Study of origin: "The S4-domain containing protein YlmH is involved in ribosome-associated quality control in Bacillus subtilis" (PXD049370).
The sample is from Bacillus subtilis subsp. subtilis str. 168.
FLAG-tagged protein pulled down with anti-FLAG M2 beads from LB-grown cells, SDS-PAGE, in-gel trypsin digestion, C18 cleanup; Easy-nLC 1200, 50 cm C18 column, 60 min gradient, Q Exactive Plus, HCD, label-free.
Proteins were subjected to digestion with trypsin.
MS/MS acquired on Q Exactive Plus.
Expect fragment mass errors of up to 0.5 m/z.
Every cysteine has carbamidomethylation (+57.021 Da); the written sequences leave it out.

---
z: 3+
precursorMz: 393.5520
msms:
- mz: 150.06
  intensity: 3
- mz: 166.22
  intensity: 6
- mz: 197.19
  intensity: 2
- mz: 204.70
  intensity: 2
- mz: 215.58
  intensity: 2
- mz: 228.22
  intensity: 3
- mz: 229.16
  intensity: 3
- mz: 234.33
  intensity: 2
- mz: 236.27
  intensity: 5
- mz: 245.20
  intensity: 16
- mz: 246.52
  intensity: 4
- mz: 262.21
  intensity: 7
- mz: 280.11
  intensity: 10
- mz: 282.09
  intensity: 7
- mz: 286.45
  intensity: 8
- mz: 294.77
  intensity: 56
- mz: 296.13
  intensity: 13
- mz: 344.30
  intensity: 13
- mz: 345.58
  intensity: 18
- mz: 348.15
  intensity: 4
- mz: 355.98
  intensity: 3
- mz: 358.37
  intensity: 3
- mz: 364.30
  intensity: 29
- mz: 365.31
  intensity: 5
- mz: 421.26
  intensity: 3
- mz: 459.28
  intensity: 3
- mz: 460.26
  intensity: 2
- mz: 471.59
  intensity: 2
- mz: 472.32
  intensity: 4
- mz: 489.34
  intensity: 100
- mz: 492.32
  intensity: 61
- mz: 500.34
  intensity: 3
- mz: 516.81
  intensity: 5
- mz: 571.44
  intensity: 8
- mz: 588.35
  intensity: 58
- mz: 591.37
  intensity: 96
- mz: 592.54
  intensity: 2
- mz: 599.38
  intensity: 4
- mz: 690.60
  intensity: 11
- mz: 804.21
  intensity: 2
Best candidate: KEYAVVNLDK (very strong)
PTMs: none
Formula: C53H87N13O17
Calculated monoisotopic mass: 1177.6343 Da
Intensity explained: 78%
Cleavages seen: 5 of 9
Measured neutral mass: 1177.634 Da
Order taken from the database: K1-Y3, N7-L8, D9-K10
Fragment matches: 245.20 y2-NH3 or y4(2+) | 262.21 y2 | 294.77 y5(2+) | 296.13 b5(2+) | 344.30 y6(2+) | 345.58 b6(2+) | 421.26 b3 | 459.28 b8(2+) | 472.32 y4-NH3 | 489.34 y4 | 492.32 b4 | 588.35 y5 | 591.37 b5 | 592.54 b5 13C | 690.60 b6